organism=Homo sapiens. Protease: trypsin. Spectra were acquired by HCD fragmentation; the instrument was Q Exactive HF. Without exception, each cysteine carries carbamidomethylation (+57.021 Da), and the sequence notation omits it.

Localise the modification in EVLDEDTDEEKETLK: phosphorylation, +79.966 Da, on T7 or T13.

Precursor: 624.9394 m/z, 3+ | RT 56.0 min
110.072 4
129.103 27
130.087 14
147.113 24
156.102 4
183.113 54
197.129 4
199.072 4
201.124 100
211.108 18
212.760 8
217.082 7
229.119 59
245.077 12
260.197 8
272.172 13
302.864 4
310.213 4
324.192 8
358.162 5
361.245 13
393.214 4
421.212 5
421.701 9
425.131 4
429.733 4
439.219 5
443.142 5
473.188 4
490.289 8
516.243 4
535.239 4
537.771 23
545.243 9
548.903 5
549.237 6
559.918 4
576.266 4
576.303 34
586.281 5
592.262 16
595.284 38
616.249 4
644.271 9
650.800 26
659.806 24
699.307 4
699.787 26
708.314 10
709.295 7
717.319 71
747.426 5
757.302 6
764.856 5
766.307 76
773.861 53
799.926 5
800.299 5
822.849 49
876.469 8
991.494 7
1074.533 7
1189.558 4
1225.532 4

Checked against y3 at 361.245, y4 at 490.289 and y7 at 876.469: T7 fits, no fit for T13. With the modification at T7, the peptide reads EVLDEDT[Phospho]DEEKETLK.

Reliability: confident
Assignments: 201.12 is a2, 766.31 is y12++, 717.32 is y12-H3PO4++, 229.12 is b2, 773.86 is y13-H3PO4++, 822.85 is y13++, 595.28 is y10-H3PO4++, 129.10 is y1-H2O, 699.79 is y11-H2O++, 147.11 is y1, 659.81 is y11-H3PO4++, 537.77 is y9-H3PO4++, 211.11 is b2-H2O, 130.09 is y1-NH3, 361.25 is y3, 245.08 is int. DE, 644.27 is y10++, 260.20 is y2, 490.29 is y4, 876.47 is y7, 324.19 is b3-H2O, 991.49 is y8, 217.08 is int. DE-CO, 1074.53 is y9-H3PO4, 549.24 is y13+++ M+1, 757.30 is y12-H2O++, 747.43 is y6, 548.90 is y13+++, 358.16 is int. LDE, 439.22 is b4-H2O, 473.19 is int. LDED, 429.73 is y7-H2O++, 1189.56 is y10-H3PO4